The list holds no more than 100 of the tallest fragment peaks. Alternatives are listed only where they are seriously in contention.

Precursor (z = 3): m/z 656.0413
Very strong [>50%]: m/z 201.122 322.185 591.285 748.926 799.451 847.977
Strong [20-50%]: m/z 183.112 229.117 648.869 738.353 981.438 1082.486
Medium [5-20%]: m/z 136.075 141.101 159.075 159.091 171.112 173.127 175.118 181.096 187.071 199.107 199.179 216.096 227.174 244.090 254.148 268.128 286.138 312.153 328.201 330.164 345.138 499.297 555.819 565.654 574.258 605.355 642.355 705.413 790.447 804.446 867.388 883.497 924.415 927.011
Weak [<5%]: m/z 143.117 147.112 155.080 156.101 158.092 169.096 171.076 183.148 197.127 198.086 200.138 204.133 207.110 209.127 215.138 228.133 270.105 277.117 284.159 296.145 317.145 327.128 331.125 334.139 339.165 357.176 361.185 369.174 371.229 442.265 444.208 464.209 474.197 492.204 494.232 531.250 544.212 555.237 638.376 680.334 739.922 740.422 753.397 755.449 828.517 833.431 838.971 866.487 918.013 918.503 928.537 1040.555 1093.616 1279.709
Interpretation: LSAPTSISVNILDRPIGGR - 0.99
Mods: none; Chemical formula: C85H148N26O27; Explained intensity: 54%; Bonds covered: 12 of 18; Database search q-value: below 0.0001; Species: Phaeodactylum tricornutum; Precursor neutral mass: 1965.102 Da
Fragment matches:
m/z 141.10: int. AP-CO
m/z 143.12: int. IG-CO
m/z 158.09: y1-NH3
m/z 159.08: int. SA
m/z 169.10: int. AP
m/z 171.11: int. IG
m/z 173.13: a2
m/z 175.12: y1
m/z 181.10: int. PT-H2O
m/z 183.11: b2-H2O
m/z 199.11: int. PT
m/z 199.18: int. IL-CO
m/z 200.14: int. NI-CO
m/z 201.12: b2
m/z 227.17: int. IL
m/z 228.13: int. NI
m/z 254.15: b3-H2O
m/z 268.13: int. PTS-H2O
m/z 286.14: int. PTS
m/z 328.20: y6++
m/z 357.18: int. SAPT
m/z 499.30: y5
m/z 555.82: y10++
m/z 565.65: y16+++
m/z 605.36: y11++
m/z 638.38: y6-NH3
m/z 648.87: y12++
m/z 705.41: y13++
m/z 739.92: y14-H2O++
m/z 740.42: y14-H2O++ isotope
m/z 748.93: y14++
m/z 753.40: y7-NH3
m/z 790.45: y15-H2O++
m/z 799.45: y15++
m/z 838.97: y16-H2O++
m/z 847.98: y16++
m/z 866.49: y8-NH3
m/z 918.01: y18-H2O++
m/z 918.50: y18-NH3++
m/z 927.01: y18++
m/z 1279.71: y12-NH3
Likely co-fragmented peptide: DITGGEFPGDFR (2+), giving b2 229.12, y2 322.19, b3 330.16, b5 444.21, y4 494.23, y5 591.29, y6 738.35, y8 924.42, y9 981.44, y10 1082.49

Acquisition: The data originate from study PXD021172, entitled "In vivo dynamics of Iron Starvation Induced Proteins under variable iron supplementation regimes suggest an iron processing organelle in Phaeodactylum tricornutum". The sample derives from Phaeodactylum tricornutum. Experimental condition: material: cells. The proteins underwent trypsin digestion. The spectra were recorded on Q Exactive Plus.